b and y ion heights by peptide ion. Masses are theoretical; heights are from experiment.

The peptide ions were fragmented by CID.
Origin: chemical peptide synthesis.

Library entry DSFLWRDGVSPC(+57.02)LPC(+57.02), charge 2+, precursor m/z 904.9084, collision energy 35
276.101 : 29 "y2"
350.135 : 3 "b3"
389.185 : 7 "y3"
463.219 : 2 "b4"
489.227 : 1 "b8^2"
549.216 : 2 "y4"
582.278 : 1 "b10^2"
646.269 : 78 "y5"
649.298 : 4 "b5"
673.803 : 6 "y11^2"
710.819 : 2 "b12^2"
730.345 : 6 "y12^2"
733.301 : 61 "y6"
767.361 : 19 "b13^2"
803.879 : 4 "y13^2"
805.399 : 13 "b6"
815.888 : 11 "b14^2"
832.369 : 5 "y7"
847.395 : 2 "y14^2"
889.391 : 6 "y8"
920.426 : 7 "b7"
977.448 : 4 "b8"
1004.418 : 7 "y9"
1076.516 : 82 "b9"
1160.519 : 12 "y10"
1163.548 : 100 "b10"
1260.601 : 1 "b11"
1346.598 : 6 "y11"
1420.631 : 6 "b12"
1459.682 : 1 "y12"
1533.715 : 72 "b13"
1693.782 : 1 "y14"

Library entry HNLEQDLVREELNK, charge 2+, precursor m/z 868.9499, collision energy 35
252.109 : 5 "b2"
261.156 : 2 "y2"
365.193 : 5 "b3"
374.240 : 5 "y3"
444.251 : 1 "y7^2"
475.241 : 1 "b8^2"
494.236 : 10 "b4"
503.282 : 5 "y4"
553.291 : 1 "b9^2"
558.306 : 1 "y9^2"
617.812 : 3 "b10^2"
622.294 : 7 "b5"
622.336 : 7 "y10^2"
632.325 : 6 "y5"
682.334 : 17 "b11^2"
737.321 : 35 "b6"
738.876 : 26 "b12^2"
743.399 : 4 "y12^2"
788.426 : 23 "y6"
795.897 : 100 "b13^2"
800.420 : 44 "y13^2"
850.405 : 41 "b7"
887.495 : 10 "y7"
949.474 : 14 "b8"
1000.579 : 39 "y8"
1105.575 : 7 "b9"
1115.605 : 15 "y9"
1234.617 : 11 "b10"
1243.664 : 15 "y10"
1363.660 : 15 "b11"
1372.707 : 13 "y11"
1476.744 : 15 "b12"
1485.791 : 19 "y12"
1590.787 : 2 "b13"
1599.834 : 3 "y13"

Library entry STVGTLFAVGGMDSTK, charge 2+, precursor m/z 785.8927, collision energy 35
248.160 : 1 "y2"
288.155 : 1 "b3"
335.193 : 4 "y3"
345.177 : 1 "b4"
433.208 : 1 "y9^2"
446.225 : 1 "b5"
450.219 : 9 "y4"
559.309 : 6 "b6"
563.284 : 1 "y11^2"
581.260 : 5 "y5"
613.808 : 1 "y12^2"
638.281 : 41 "y6"
642.319 : 2 "y13^2"
691.853 : 16 "y14^2"
695.303 : 100 "y7"
706.377 : 6 "b7"
742.377 : 5 "y15^2"
777.414 : 4 "b8"
794.371 : 33 "y8"
865.408 : 44 "y9"
876.483 : 16 "b9"
933.504 : 13 "b10"
990.525 : 2 "b11"
1012.477 : 68 "y10"
1121.566 : 5 "b12"
1125.561 : 16 "y11"
1226.609 : 5 "y12"
1236.593 : 8 "b13"
1283.630 : 11 "y13"
1323.625 : 3 "b14"
1382.698 : 1 "y14"
1424.673 : 3 "b15"

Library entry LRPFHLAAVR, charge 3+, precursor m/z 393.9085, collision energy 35
173.116 : 1 "y3^2"
175.119 : 5 "y1"
184.126 : 1 "b3^2"
208.634 : 1 "y4^2"
265.176 : 7 "y5^2"
270.192 : 3 "b2"
274.187 : 3 "y2"
326.190 : 100 "b5^2"
333.706 : 6 "y6^2"
345.224 : 28 "y3"
367.245 : 1 "b3"
382.732 : 63 "b6^2"
407.240 : 1 "y7^2"
416.262 : 100 "y4"
418.250 : 23 "b7^2"
453.769 : 7 "b8^2"
455.767 : 9 "y8^2"
503.303 : 3 "b9^2"
514.314 : 9 "b4"
529.346 : 59 "y5"
533.817 : 2 "y9^2"
651.373 : 33 "b5"
666.405 : 1 "y6"
764.457 : 1 "b6"
813.473 : 1 "y7"
835.494 : 1 "b7"
906.531 : 1 "b8"

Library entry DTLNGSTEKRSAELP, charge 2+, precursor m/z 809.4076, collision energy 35
229.155 : 1 "y2"
330.166 : 1 "b3"
358.197 : 1 "y3"
429.234 : 1 "y4"
444.209 : 5 "b4"
465.256 : 1 "y8^2"
501.230 : 2 "b5"
516.266 : 1 "y5"
559.296 : 1 "y10^2"
587.807 : 8 "y11^2"
588.262 : 8 "b6"
595.294 : 2 "b11^2"
630.813 : 2 "b12^2"
644.828 : 6 "y12^2"
672.367 : 12 "y6"
689.310 : 3 "b7"
695.334 : 26 "b13^2"
701.370 : 9 "y13^2"
751.876 : 100 "b14^2"
751.894 : 100 "y14^2"
800.462 : 36 "y7"
818.353 : 2 "b8"
929.505 : 4 "y8"
946.448 : 5 "b9"
1030.553 : 5 "y9"
1102.549 : 3 "b10"
1117.585 : 3 "y10"
1174.606 : 14 "y11"
1189.581 : 1 "b11"
1260.618 : 1 "b12"
1288.649 : 3 "y12"
1389.661 : 4 "b13"
1502.745 : 1 "b14"
1502.781 : 1 "y14"

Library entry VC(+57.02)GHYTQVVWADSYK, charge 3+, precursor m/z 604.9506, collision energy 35
199.108 : 1 "y3^2"
227.597 : 1 "b4^2"
260.106 : 1 "b2"
292.140 : 1 "y5^2"
310.176 : 1 "y2"
317.128 : 2 "b3"
359.652 : 1 "b6^2"
385.179 : 9 "y6^2"
397.208 : 3 "y3"
423.682 : 19 "b7^2"
434.714 : 17 "y7^2"
454.187 : 1 "b4"
473.216 : 66 "b8^2"
484.248 : 2 "y8^2"
512.235 : 9 "y4"
522.750 : 38 "b9^2"
548.277 : 2 "y9^2"
583.272 : 25 "y5"
615.790 : 9 "b10^2"
617.250 : 2 "b5"
651.308 : 8 "b11^2"
718.298 : 2 "b6"
752.338 : 2 "b13^2"
769.352 : 100 "y6"
777.373 : 7 "y13^2"
833.870 : 2 "b14^2"
846.356 : 15 "b7"
857.388 : 4 "y14^2"
868.420 : 28 "y7"
945.425 : 30 "b8"
967.488 : 5 "y8"
1044.493 : 12 "b9"
1095.547 : 1 "y9"
1196.595 : 1 "y10"
1230.572 : 1 "b10"
1359.658 : 1 "y11"

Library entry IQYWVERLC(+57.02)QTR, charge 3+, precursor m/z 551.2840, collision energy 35
175.119 : 1 "y1"
242.150 : 13 "b2"
276.167 : 1 "y2"
282.632 : 1 "y4^2"
339.174 : 1 "y5^2"
404.225 : 1 "y3"
405.213 : 4 "b3"
417.224 : 2 "y6^2"
481.745 : 4 "y7^2"
488.256 : 1 "b7^2"
531.280 : 8 "y8^2"
544.798 : 1 "b8^2"
564.256 : 1 "y4"
591.293 : 1 "b4"
624.319 : 14 "y9^2"
624.813 : 12 "b9^2"
677.340 : 1 "y5"
688.843 : 1 "b10^2"
690.361 : 1 "b5"
705.851 : 100 "y10^2"
739.366 : 1 "b11^2"
769.880 : 15 "y11^2"
819.404 : 1 "b6"
833.441 : 1 "y6"
962.484 : 1 "y7"
975.505 : 1 "b7"
1061.552 : 1 "y8"
1088.589 : 1 "b8"
1248.619 : 1 "b9"

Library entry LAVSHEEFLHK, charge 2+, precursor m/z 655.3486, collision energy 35
185.128 : 2 "b2"
284.172 : 17 "y2"
284.197 : 17 "b3"
319.169 : 1 "b6^2"
337.187 : 1 "y5^2"
371.229 : 5 "b4"
397.256 : 13 "y3"
457.224 : 22 "b8^2"
470.238 : 20 "y7^2"
508.288 : 26 "b5"
513.754 : 59 "y8^2"
513.766 : 59 "b9^2"
544.324 : 19 "y4"
563.288 : 95 "y9^2"
582.296 : 65 "b10^2"
598.807 : 54 "y10^2"
637.330 : 84 "b6"
673.367 : 18 "y5"
766.373 : 16 "b7"
802.409 : 46 "y6"
913.441 : 21 "b8"
939.468 : 31 "y7"
1026.500 : 100 "y8"
1026.526 : 100 "b9"
1125.569 : 9 "y9"
1163.584 : 19 "b10"
1196.606 : 5 "y10"

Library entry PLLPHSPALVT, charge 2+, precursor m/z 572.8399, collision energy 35
211.144 : 7 "b2"
219.134 : 5 "y2"
323.190 : 1 "b6^2"
324.228 : 7 "b3"
332.218 : 1 "y3"
403.255 : 1 "y4"
407.235 : 9 "b8^2"
411.229 : 1 "y8^2"
421.281 : 1 "b4"
463.777 : 57 "b9^2"
500.308 : 8 "y5"
513.311 : 100 "b10^2"
524.313 : 1 "y10^2"
558.340 : 5 "b5"
587.340 : 2 "y6"
645.372 : 5 "b6"
724.399 : 1 "y7"
742.425 : 1 "b7"
813.462 : 5 "b8"
821.452 : 15 "y8"
926.546 : 38 "b9"
934.536 : 6 "y9"
1025.614 : 4 "b10"
1047.620 : 1 "y10"

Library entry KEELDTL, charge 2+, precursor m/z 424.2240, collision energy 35
132.102 : 14 "y1"
233.150 : 28 "y2"
250.639 : 1 "b4^2"
258.145 : 2 "b2"
348.177 : 15 "y3"
358.677 : 11 "b6^2"
387.187 : 12 "b3"
461.261 : 7 "y4"
500.271 : 25 "b4"
590.303 : 4 "y5"
615.298 : 39 "b5"
716.346 : 100 "b6"
719.346 : 2 "y6"

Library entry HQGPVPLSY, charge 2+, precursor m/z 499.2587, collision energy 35
182.081 : 15 "y1"
260.137 : 1 "b5^2"
266.125 : 1 "b2"
269.113 : 29 "y2"
308.664 : 1 "b6^2"
323.146 : 1 "b3"
365.206 : 2 "b7^2"
382.197 : 1 "y3"
408.722 : 13 "b8^2"
420.199 : 1 "b4"
479.250 : 93 "y4"
519.267 : 100 "b5"
578.318 : 1 "y5"
616.320 : 1 "b6"
675.371 : 1 "y6"
729.404 : 35 "b7"
732.393 : 1 "y7"
816.436 : 25 "b8"
860.451 : 1 "y8"

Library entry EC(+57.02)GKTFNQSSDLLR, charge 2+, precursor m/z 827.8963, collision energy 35
288.203 : 5 "y2"
290.081 : 3 "b2"
347.102 : 1 "b3"
401.287 : 40 "y3"
419.182 : 1 "b7^2"
475.197 : 6 "b4"
483.211 : 1 "b8^2"
516.314 : 9 "y4"
526.727 : 1 "b9^2"
540.278 : 7 "y9^2"
570.243 : 1 "b10^2"
576.245 : 5 "b5"
603.346 : 15 "y5"
654.849 : 7 "y11^2"
683.360 : 37 "y12^2"
690.378 : 42 "y6"
723.313 : 9 "b6"
763.375 : 53 "y13^2"
837.356 : 2 "b7"
932.480 : 49 "y8"
965.415 : 5 "b8"
1052.447 : 2 "b9"
1079.548 : 62 "y9"
1139.479 : 2 "b10"
1180.596 : 100 "y10"
1254.505 : 20 "b11"
1308.691 : 2 "y11"
1365.712 : 9 "y12"
1367.590 : 2 "b12"
1480.674 : 5 "b13"
1525.743 : 1 "y13"

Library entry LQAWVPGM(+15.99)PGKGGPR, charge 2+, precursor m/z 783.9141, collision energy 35
242.150 : 2 "b2"
272.172 : 1 "y2"
313.187 : 5 "b3"
329.193 : 1 "y3"
334.696 : 1 "y7^2"
386.215 : 4 "y4"
408.213 : 1 "y8^2"
436.724 : 1 "y9^2"
485.250 : 9 "y10^2"
499.266 : 6 "b4"
514.310 : 1 "y5"
534.785 : 3 "y11^2"
571.331 : 2 "y6"
591.310 : 1 "b11^2"
598.335 : 16 "b5"
627.824 : 7 "y12^2"
648.332 : 1 "b13^2"
663.343 : 12 "y13^2"
668.384 : 12 "y7"
695.388 : 2 "b6"
727.372 : 3 "y14^2"
752.409 : 91 "b7"
815.419 : 1 "y8"
872.441 : 3 "y9"
899.444 : 5 "b8"
969.493 : 100 "y10"
996.497 : 1 "b9"
1053.519 : 2 "b10"
1068.562 : 13 "y11"
1181.614 : 1 "b11"
1238.635 : 1 "b12"
1254.641 : 2 "y12"
1295.656 : 1 "b13"
1325.678 : 3 "y13"
1392.709 : 1 "b14"
1453.737 : 1 "y14"

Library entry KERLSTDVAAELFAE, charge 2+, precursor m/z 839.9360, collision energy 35
258.145 : 1 "b2"
366.166 : 3 "y3"
414.246 : 2 "b3"
465.256 : 1 "b8^2"
479.250 : 4 "y4"
500.775 : 3 "b9^2"
527.330 : 5 "b4"
536.293 : 7 "b10^2"
600.815 : 22 "b11^2"
608.293 : 6 "y5"
614.362 : 3 "b5"
657.357 : 35 "b12^2"
679.330 : 5 "y6"
711.367 : 4 "y13^2"
715.410 : 4 "b6"
730.891 : 100 "b13^2"
750.367 : 4 "y7"
766.409 : 84 "b14^2"
775.888 : 15 "y14^2"
830.437 : 19 "b7"
849.435 : 2 "y8"
929.505 : 25 "b8"
964.462 : 1 "y9"
1000.542 : 24 "b9"
1065.510 : 1 "y10"
1071.579 : 23 "b10"
1152.542 : 1 "y11"
1200.622 : 28 "b11"
1265.626 : 1 "y12"
1313.706 : 19 "b12"
1421.727 : 2 "y13"
1460.774 : 2 "b13"
1531.812 : 1 "b14"
1550.770 : 2 "y14"